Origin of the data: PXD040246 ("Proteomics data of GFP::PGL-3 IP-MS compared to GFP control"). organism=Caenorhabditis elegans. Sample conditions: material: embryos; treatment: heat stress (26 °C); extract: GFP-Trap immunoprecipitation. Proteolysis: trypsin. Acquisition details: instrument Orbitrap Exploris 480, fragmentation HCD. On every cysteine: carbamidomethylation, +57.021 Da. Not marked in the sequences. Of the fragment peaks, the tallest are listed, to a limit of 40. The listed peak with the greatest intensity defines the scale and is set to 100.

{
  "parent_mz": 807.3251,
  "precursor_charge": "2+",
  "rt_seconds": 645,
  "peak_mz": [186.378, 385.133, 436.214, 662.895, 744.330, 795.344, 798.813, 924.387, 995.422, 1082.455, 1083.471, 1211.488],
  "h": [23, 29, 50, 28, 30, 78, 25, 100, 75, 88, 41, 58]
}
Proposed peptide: ADSEESAETEESSSR - highly likely
Mods: none
Theoretical neutral mass: 1612.6336 Da
Matched intensity: 80%
Backbone bonds with an ion: 6 of 14
Protein: Nucleolar protein dao-5 (dao-5, Q9XVS4)
Protein's organism: Caenorhabditis elegans
Peak labels: 436.21 y4 | 795.34 y7 | 924.39 y8 | 995.42 y9 | 1082.46 y10 | 1211.49 y11 | 385.13 b4-18 | 798.81 prec-17^2+